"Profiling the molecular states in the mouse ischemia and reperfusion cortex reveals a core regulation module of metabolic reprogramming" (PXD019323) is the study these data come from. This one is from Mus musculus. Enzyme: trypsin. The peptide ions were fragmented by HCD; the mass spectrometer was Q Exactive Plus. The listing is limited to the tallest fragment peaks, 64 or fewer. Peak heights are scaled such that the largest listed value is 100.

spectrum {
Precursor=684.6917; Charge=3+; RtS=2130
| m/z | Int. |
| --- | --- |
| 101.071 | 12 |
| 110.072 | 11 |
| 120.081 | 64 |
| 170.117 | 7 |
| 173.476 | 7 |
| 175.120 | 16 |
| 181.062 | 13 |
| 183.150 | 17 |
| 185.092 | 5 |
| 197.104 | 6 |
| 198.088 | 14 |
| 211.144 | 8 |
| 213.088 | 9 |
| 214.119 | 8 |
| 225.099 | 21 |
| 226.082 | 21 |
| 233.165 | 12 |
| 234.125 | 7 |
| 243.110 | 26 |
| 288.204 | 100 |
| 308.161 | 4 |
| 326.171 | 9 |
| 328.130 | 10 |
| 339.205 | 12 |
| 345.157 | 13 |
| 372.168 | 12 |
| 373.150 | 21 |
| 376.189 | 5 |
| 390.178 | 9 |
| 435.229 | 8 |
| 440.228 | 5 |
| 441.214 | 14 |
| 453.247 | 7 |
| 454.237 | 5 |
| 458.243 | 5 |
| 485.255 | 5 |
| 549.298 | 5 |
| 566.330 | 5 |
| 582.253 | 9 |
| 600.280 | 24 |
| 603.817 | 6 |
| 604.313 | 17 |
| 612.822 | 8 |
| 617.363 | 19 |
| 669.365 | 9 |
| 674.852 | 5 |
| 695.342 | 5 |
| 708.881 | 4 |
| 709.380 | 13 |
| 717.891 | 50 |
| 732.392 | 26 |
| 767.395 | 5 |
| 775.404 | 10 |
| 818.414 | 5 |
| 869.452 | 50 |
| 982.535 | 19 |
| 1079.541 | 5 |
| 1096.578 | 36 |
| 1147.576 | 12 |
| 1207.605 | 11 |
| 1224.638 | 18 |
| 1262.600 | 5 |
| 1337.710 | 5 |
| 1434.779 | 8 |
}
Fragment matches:
175.120	y1 +R
288.204	y2 +L
617.363	y4 +K[hydroxyisobutyryl]D
732.392	y5 +D
869.452	y6 +H
435.229	y6^2+
982.535	y7 +L
1096.578	y8 +N
1224.638	y9 +Q
612.822	y9^2+
1337.710	y10 +L
669.365	y10^2+
1434.779	y11 +P
717.891	y11^2+
775.404	y12^2+ +D
243.110	b2 +QN
390.178	b3 +F
1207.605	y9-NH3
603.817	y9-H2O^2+
604.313	y9-NH3^2+
708.881	y11-H2O^2+
709.380	y11-NH3^2+
225.099	b2-H2O
226.082	b2-NH3
372.168	b3-H2O
373.150	b3-NH3
485.255	b4-H2O
600.280	b5-H2O
101.071	a1
183.150	internal PL-CO
185.092	internal DP-CO
211.144	internal PL
213.088	internal DP
326.171	internal IDP
339.205	internal PLQ
376.189	internal FID
453.247	internal PLQN
566.330	internal PLQNL
582.253	internal HDK[hydroxyisobutyryl]D
110.072	immonium H
120.081	immonium F
Rank 1: QNFIDPLQNLHDK[hydroxyisobutyryl]DLR
Confidence: 90%
Modifications: hydroxyisobutyrylation on K13; Theoretical neutral mass: 2051.0436 Da; Mass error: +4.7 ppm; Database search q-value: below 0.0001; Species: Mus musculus